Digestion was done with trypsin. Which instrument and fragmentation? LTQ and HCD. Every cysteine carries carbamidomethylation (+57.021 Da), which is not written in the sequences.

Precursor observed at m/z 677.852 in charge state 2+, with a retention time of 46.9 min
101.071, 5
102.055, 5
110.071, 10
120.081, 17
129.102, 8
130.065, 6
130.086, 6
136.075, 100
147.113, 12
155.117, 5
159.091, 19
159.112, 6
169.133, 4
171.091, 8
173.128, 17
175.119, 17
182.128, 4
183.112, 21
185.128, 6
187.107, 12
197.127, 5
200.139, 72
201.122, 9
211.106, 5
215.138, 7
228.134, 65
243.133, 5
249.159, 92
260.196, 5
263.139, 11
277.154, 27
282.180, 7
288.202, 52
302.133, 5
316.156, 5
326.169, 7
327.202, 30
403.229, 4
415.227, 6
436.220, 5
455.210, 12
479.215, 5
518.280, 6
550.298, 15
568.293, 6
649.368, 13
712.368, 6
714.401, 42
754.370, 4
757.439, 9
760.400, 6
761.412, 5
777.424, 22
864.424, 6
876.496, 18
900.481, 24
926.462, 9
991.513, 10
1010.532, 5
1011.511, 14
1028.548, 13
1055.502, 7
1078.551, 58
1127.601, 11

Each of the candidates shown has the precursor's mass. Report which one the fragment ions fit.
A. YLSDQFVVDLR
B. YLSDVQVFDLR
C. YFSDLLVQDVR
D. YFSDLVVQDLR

Option: B; peptide: YLSDVQVFDLR. Matched b and y ions: 8 for A, 11 for B, 1 for C and 3 for D.

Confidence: 99%
Annotated peaks:
| m/z | ion |
|---|---|
| 101.071 | immonium Q |
| 120.081 | immonium F |
| 136.075 | immonium Y |
| 173.128 | internal LS-CO |
| 175.119 | y1 |
| 183.112 | internal LS-H2O |
| 200.139 | internal VQ-CO |
| 201.122 | internal LS |
| 228.134 | internal VQ |
| 249.159 | a2 |
| 277.154 | b2 |
| 288.202 | y2 |
| 302.133 | internal SDV |
| 327.202 | internal VQV |
| 403.229 | y3 |
| 479.215 | b4 |
| 550.298 | y4 |
| 649.368 | y5 |
| 760.400 | y6-NH3 |
| 777.424 | y6 |
| 876.496 | y7 |
| 991.513 | y8 |
| 1078.551 | y9 |